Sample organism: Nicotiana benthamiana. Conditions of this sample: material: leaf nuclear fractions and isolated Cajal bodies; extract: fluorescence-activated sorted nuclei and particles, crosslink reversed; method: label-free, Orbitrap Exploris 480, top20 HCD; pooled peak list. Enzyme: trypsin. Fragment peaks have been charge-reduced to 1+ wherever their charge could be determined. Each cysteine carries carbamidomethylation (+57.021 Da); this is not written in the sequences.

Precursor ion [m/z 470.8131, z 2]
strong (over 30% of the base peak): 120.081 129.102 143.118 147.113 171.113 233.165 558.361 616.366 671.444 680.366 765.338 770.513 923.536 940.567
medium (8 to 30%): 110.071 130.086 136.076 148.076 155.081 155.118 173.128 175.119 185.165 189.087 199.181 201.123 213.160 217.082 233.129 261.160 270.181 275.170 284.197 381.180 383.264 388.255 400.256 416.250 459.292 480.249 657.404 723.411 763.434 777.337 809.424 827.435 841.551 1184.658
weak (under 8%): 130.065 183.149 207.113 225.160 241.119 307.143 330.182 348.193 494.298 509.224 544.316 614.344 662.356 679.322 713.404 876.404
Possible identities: {"VAVIVALQK": 0.99}
Calculated mass: 939.6117 Da
Explained intensity: 34%
Cleavages seen: 8 of 8
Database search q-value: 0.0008
Observed mass: 939.612 Da
Order not fixed by the main ion series: none
Explained peaks: y1-H2O (129.102) | y1-NH3 (130.086) | a2 (143.118) | y1 (147.113) | b2 (171.113) | b3 (270.181) | y2 (275.170) | int. AVI (284.197) | b4 (383.264) | y3 (388.255) | y4 (459.292) | y5 (558.361) | y6 (671.444) | y7 (770.513) | y8 (841.551)